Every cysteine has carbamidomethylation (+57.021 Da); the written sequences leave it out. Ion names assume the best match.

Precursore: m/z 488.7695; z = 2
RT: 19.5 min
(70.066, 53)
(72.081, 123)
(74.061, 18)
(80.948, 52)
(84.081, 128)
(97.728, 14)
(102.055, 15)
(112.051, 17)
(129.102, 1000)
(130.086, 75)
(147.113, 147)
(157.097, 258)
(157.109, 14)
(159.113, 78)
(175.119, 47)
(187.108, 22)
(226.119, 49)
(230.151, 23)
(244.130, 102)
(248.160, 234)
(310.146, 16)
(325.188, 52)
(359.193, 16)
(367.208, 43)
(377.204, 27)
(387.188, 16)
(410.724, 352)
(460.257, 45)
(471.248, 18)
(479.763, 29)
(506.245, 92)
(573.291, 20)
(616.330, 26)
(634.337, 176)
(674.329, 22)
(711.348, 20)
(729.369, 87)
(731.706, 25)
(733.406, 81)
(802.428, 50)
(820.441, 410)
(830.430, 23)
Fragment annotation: y1 +K at 147.11; y2 +T at 248.16; y3 +E at 377.20; y6 +EVK at 733.41; y6 2+ at 367.21; b2 +KD at 244.13; b6 at 729.37; b7 +T at 830.43; y1-H2O at 129.10; y1-NH3 at 130.09; y2-H2O at 230.15; y3-H2O at 359.19; b2-H2O at 226.12; a7 at 802.43; precursor-H2O 2+ at 479.76; Imm-V at 72.08; Imm-T at 74.06; Imm-K-NH3 at 84.08; Imm-E at 102.06
What it could be:
#1 KDEVKETK (uncertain, 55%)
#2 KDVEKETK (uncertain, 40%)
Precursor neutral mass: 975.524 Da

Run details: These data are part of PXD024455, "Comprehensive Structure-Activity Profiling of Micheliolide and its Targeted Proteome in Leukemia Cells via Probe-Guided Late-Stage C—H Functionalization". Organism: Homo sapiens. Experimental condition: strain: M9-ENL1; material: cell lysate; extract: neutravidin pull-down with biotinylated micheliolide probe. Cleaved with trypsin. Acquired on Q Exactive Plus with HCD.